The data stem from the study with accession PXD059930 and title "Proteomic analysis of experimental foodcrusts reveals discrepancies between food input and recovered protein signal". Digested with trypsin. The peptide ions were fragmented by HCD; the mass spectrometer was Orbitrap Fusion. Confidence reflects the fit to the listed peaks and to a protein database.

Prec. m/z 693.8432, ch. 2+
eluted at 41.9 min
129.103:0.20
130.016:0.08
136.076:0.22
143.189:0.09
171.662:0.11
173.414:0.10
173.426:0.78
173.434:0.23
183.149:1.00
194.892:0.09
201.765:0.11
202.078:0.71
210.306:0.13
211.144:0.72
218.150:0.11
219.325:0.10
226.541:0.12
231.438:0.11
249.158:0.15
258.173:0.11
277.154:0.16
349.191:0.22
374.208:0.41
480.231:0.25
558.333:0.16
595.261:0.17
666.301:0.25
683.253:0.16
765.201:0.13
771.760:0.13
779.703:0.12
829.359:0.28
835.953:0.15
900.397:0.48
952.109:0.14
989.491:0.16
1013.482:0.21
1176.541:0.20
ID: PLYIAYADMMAK
Assignment confidence: high
Next best: -
PTMs: none
Elemental formula: C64H99N13O17S2
Calculated mass: 1385.6723 Da
Precursor mass error: -0.3 ppm
Share of listed intensity explained: 57%
Backbone bonds with an ion: 9 of 11
Order not fixed by the main ion series: P1-L2, A11-K12
Interpreted peaks:
- 218.150: y2
- 349.191: y3
- 480.231: y4
- 595.261: y5
- 666.301: y6
- 829.359: y7
- 900.397: y8
- 1013.482: y9
- 1176.541: y10
- 211.144: b2
- 374.208: b3
- 558.333: b5
- 129.103: y1-H2O
- 183.149: a2
- 249.158: int LY-CO
- 277.154: int LY
- 136.076: imm. Y